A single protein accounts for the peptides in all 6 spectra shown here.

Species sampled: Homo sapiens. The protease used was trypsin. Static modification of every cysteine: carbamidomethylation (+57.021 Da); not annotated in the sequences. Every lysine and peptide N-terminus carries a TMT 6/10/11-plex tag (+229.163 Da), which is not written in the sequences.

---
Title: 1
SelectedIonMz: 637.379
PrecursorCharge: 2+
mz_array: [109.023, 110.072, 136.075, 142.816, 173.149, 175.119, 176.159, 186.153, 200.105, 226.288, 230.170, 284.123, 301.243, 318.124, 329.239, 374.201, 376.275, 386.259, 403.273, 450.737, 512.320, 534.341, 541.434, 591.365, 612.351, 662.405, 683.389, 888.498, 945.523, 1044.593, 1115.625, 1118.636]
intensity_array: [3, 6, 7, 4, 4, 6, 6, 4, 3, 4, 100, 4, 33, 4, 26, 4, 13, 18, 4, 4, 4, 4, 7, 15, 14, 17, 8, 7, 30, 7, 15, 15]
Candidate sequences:
1. VGPEAGGTK	0.99
Peak labels: 376.275 [y1]; 534.341 [y3]; 591.365 [y4]; 662.405 [y5]; 888.498 [y7]; 945.523 [y8]; 329.239 [b1]; 386.259 [b2]; 612.351 [b4]; 683.389 [b5]; 301.243 [a1]; 284.123 [internal GPE]; 230.170 [intact tag]

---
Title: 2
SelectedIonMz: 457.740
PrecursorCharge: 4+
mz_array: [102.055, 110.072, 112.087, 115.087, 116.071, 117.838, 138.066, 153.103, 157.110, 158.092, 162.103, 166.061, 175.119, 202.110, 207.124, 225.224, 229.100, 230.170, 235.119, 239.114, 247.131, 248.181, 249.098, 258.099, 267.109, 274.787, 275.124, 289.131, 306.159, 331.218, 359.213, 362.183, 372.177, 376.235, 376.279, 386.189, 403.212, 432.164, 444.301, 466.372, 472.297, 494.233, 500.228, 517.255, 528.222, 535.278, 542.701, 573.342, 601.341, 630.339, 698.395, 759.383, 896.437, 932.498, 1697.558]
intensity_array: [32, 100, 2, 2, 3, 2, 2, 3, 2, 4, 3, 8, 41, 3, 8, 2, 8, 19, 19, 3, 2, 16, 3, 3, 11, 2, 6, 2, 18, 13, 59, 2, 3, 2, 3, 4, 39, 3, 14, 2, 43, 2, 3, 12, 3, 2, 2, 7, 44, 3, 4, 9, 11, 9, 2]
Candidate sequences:
1. EIEPPHHELNPMR	0.99
Peak labels: 175.119 [y1]; 306.159 [y2]; 403.212 [y3]; 202.110 [y3²⁺]; 517.255 [y4]; 630.339 [y5]; 759.383 [y6]; 896.437 [y7]; 359.213 [b1]; 472.297 [b2]; 601.341 [b3]; 698.395 [b4]; 932.498 [b6]; 157.110 [y1-H2O]; 158.092 [y1-NH3]; 289.131 [y2-NH3]; 386.189 [y3-NH3]; 500.228 [y4-NH3]; 331.218 [a1]; 444.301 [a2]; 573.342 [a3]; 207.124 [internal PH-CO]; 229.100 [internal PM]; 235.119 [internal PH]; 239.114 [internal HE-CO]; 247.131 [internal HH-CO]; 249.098 [internal HE-H2O]; 267.109 [internal HE]; 275.124 [internal HH]; 372.177 [internal PHH]; 494.233 [internal HELN]; 102.055 [Imm-E]; 110.072 [Imm-H]; 112.087 [Imm-R-NH3]; 230.170 [intact tag]

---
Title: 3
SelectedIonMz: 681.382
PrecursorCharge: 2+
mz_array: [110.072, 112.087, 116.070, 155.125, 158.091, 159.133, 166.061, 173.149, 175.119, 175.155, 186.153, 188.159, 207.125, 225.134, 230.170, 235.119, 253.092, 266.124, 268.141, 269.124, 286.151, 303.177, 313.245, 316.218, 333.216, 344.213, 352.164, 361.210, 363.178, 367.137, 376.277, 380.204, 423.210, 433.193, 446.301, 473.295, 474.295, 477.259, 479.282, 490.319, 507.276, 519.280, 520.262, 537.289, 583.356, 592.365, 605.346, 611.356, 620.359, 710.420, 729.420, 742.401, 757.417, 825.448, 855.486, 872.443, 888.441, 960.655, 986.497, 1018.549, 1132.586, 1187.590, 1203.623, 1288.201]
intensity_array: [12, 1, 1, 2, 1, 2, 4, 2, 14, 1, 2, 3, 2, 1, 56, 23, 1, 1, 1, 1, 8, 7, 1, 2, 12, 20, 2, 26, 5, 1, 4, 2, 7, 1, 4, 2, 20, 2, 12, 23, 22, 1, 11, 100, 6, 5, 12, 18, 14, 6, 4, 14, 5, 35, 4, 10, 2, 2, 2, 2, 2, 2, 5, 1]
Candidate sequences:
1. NYLHDNK	0.99
Peak labels: 376.277 [y1]; 490.319 [y2]; 605.346 [y3]; 742.401 [y4]; 855.486 [y5]; 1018.549 [y6]; 344.213 [b1]; 507.276 [b2]; 620.359 [b3]; 757.417 [b4]; 872.443 [b5]; 986.497 [b6]; 473.295 [y2-NH3]; 316.218 [a1]; 479.282 [a2]; 592.365 [a3]; 729.420 [a4]; 367.137 [internal HDN]; 110.072 [Imm-H]; 230.170 [intact tag]

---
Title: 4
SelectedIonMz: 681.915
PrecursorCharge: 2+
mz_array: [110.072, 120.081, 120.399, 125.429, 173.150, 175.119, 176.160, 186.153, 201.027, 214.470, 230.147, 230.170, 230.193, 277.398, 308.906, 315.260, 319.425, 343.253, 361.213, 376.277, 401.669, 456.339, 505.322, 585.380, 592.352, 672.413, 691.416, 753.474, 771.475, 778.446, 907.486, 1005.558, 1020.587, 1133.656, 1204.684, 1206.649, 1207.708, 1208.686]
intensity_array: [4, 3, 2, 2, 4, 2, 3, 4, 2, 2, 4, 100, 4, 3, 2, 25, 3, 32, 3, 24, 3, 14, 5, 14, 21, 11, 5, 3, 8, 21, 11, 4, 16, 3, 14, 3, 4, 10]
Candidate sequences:
1. ILESVSEK	0.99
Peak labels: 376.277 [y1]; 505.322 [y2]; 592.352 [y3]; 691.416 [y4]; 778.446 [y5]; 907.486 [y6]; 1020.587 [y7]; 343.253 [b1]; 456.339 [b2]; 585.380 [b3]; 672.413 [b4]; 771.475 [b5]; 753.474 [b5-H2O]; 315.260 [a1]; 230.170 [intact tag]

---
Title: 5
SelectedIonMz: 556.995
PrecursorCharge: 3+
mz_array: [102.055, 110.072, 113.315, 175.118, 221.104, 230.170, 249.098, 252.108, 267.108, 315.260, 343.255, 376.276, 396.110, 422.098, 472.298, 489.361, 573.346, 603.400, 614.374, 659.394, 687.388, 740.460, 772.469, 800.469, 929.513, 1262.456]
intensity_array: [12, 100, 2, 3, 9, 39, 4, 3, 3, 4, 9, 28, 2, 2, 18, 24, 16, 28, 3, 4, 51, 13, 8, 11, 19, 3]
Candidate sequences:
1. LETNIEHNLK	0.99
Peak labels: 376.276 [y1]; 489.361 [y2]; 603.400 [y3]; 740.460 [y4]; 343.255 [b1]; 472.298 [b2]; 573.346 [b3]; 687.388 [b4]; 800.469 [b5]; 929.513 [b6]; 315.260 [a1]; 659.394 [a4]; 249.098 [internal EH-H2O]; 252.108 [internal HN]; 267.108 [internal EH]; 102.055 [Imm-E]; 110.072 [Imm-H]; 230.170 [intact tag]

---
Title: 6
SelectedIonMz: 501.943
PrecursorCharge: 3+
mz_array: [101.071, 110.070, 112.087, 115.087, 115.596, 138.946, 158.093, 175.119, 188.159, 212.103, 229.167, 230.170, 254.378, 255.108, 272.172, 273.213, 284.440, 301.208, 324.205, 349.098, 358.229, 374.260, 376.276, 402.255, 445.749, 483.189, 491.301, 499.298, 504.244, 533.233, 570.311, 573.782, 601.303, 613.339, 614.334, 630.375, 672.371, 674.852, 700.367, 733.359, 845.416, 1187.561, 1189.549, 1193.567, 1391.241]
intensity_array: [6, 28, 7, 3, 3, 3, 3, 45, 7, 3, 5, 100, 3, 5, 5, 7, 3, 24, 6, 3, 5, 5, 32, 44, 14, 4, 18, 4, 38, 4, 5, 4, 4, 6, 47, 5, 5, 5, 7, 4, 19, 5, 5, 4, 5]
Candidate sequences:
1. ATPDQDRDK	0.99
Peak labels: 376.276 [y1]; 491.301 [y2]; 324.205 [y3²⁺]; 445.749 [y5²⁺]; 301.208 [b1]; 402.255 [b2]; 614.334 [b4]; 630.375 [y3-NH3]; 273.213 [a1]; 374.260 [a2]; 101.071 [Imm-Q]; 112.087 [Imm-R-NH3]; 230.170 [intact tag]

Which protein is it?
STE20-like serine/threonine-protein kinase (SLK, Q9H2G2).

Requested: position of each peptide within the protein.
NYLHDNK (144-150), EIEPPHHELNPMR (230-242), ILESVSEK (359-366), LETNIEHNLK (459-468), VGPEAGGTK (590-598), ATPDQDRDK (1096-1104).

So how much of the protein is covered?
They cover 56 of 1235 residues (5%).